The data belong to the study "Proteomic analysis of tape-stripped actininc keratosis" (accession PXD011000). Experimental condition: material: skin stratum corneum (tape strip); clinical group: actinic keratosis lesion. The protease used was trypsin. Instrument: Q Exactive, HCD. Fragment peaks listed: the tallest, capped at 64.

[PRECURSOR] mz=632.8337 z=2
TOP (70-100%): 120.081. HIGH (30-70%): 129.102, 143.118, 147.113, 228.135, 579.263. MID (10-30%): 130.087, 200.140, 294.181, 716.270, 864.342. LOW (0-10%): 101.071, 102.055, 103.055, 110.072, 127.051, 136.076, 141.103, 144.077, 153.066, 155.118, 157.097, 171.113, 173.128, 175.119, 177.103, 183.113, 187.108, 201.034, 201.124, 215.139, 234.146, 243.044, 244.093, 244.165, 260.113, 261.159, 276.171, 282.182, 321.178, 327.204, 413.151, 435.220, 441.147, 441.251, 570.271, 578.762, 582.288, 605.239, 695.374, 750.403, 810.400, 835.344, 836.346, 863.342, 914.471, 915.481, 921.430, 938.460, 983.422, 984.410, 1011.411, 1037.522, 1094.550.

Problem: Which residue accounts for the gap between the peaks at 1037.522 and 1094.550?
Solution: The separation is 57.028, consistent with glycine (G) at residue mass 57.021.

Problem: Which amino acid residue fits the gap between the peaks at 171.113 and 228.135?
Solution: The distance between the peaks is 57.022, which fits the residue mass of glycine (G), 57.021.

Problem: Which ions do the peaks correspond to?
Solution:
101.07  imm Q
120.08  imm F
129.10  y1-H2O
130.09  y1-NH3
143.12  a1
147.11  y1
157.10  GV internal
171.11  b1
200.14  a2
228.14  b2
234.15  y2
244.09  QD internal
261.16  LF internal
321.18  y3
327.20  b3
435.22  y4
582.29  y5
695.37  y6
810.40  y7
921.43  y8-NH3
938.46  y8
1037.52  y9
1094.55  y10

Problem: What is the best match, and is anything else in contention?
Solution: (+57.02)-LGVQDLFNSSK
Match probability: 90%

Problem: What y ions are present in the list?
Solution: y1, y2, y3, y4, y5, y6, y7, y8, y9 and y10.

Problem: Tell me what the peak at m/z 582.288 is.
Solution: The peak at m/z 582.288 is assigned to y5, which represents the last 5 residues (FNSSK), charge 1+.

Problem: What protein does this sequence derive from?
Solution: Leukocyte elastase inhibitor (SERPINB1, P30740), residues 291 to 301.